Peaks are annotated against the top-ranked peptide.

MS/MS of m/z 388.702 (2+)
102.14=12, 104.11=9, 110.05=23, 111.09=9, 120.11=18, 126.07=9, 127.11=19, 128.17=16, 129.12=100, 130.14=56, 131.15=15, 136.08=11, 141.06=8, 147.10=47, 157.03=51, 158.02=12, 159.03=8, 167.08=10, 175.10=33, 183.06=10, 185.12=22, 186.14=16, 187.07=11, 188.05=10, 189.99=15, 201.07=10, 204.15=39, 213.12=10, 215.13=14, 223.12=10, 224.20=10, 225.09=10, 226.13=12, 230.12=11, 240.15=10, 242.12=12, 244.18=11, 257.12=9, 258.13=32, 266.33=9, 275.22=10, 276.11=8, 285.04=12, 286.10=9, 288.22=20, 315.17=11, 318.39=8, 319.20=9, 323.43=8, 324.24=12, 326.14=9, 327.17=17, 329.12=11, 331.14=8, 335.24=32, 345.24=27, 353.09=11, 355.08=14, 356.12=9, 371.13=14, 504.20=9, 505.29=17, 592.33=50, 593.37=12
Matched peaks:
immonium M	104.11
y1-H2O	129.12
y1	147.10
a2	157.03
b2-H2O	167.08
b2	185.12
y2	204.15
a3	244.18
b4	329.12
y3	335.24
y5	505.29
y6	592.33
y6+i	593.37
Best candidate: SPSGLMGK
Est. probability: 99%
Competing matches: n/a
Modified residues: none | Chemical formula: C32H57N9O11S | Share of listed intensity explained: 37% | Protein: Microtubule-associated protein (Map4, A0A0G2JFH2) | Residues: 740-747 | Organism: Mus musculus | Precursor neutral mass: 775.389 Da | Order not fixed by the main ion series: S1-P2

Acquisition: The sample was taken from Mus musculus. Digestion protease: trypsin. The fragment scans are low resolution (about ±0.5 m/z).